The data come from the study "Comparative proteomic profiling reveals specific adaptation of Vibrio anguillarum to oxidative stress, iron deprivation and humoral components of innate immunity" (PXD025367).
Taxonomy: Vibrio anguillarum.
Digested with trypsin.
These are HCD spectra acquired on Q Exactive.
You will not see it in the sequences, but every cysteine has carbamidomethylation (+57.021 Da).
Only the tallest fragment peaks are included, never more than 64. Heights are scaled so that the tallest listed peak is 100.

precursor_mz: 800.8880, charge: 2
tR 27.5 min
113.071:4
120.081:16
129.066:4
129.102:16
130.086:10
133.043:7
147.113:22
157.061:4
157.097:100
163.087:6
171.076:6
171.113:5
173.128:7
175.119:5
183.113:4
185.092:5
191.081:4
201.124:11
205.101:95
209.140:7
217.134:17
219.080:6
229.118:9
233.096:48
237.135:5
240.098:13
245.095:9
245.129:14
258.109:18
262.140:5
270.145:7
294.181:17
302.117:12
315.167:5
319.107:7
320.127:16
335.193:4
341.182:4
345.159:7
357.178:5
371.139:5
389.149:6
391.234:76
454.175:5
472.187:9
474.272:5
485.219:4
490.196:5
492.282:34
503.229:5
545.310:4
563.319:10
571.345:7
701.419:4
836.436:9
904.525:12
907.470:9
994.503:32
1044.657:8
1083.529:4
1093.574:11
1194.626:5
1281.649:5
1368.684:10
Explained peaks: y1 (147.113), y2 (294.181), y3 (391.234), y4 (492.282), y5 (563.319), y7 (836.436), y8 (907.470), y9 (994.503), y10 (1093.574), y11 (1194.626), y12 (1281.649), y13 (1368.684), b2 (233.096), b3 (320.127), y1-H2O (129.102), y1-NH3 (130.086), y4-H2O (474.272), y5-H2O (545.310), b3-H2O (302.117), b4-H2O (389.149), b5-H2O (490.196), a2 (205.101), TV-CO internal (173.128), TV-H2O internal (183.113), TV internal (201.124), PF-CO internal (217.134), MS internal (219.080), PF internal (245.129), ATP internal (270.145), SAC internal (319.107), ACL internal (345.159), imm(F) (120.081), imm(C(cam)) (133.043)
Top hit: TMSSTVSACLATPFK
How sure: 0.99
Other possibilities: none
Formula: C68H113N17O23S2
Matched intensity: 66%
Bonds covered: 12 of 14